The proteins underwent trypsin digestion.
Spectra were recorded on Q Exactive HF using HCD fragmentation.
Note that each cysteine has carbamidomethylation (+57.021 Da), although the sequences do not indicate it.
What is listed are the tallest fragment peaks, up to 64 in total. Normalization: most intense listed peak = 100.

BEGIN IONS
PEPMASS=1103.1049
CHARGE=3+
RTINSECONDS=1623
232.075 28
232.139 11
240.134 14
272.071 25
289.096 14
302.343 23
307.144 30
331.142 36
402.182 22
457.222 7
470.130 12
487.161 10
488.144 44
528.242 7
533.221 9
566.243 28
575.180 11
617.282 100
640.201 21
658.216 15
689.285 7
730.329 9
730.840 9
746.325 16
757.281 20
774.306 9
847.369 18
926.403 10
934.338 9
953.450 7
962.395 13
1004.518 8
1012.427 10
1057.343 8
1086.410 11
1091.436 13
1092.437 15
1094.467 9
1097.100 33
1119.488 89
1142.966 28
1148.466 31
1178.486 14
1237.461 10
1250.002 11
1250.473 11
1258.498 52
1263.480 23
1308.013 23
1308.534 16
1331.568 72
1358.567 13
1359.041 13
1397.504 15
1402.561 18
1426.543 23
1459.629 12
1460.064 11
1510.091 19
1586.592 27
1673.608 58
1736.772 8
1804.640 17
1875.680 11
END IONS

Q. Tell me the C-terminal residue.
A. K = lysine.

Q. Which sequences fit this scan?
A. QCTDSTVCATCGDDNYKPDPENNVCVCK
Certainty: 99%

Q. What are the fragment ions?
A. y9 1119.49, y11 1331.57, y21^2 1258.50, b4-NH3 488.14, p-H2O^3 1097.10, y2 307.14, y19^2 1142.97, y4 566.24, b2-NH3 272.07, y18^2 1092.44, b2 289.10, y20^2 1178.49, y23^2 1358.57, b5-NH3 575.18, b19-NH3^2 1086.41, y17^2 1012.43, b4-H2O 487.16, y15^2 926.40, b7-H2O 774.31, y12^2 730.33, b8-H2O 934.34, y14 1736.77
Further peaks fit a co-eluting peptide: ACVAMSCYDGEDTEPCQGR (2+), giving b2 232.08, y2 232.14, b3 331.14, b4 402.18, b5 533.22, y5 617.28, y6 746.33, y7 847.37, y8 962.40, y9 1091.44, y10 1148.47, y12 1426.54, y13 1586.59, y14 1673.61, y16 1875.68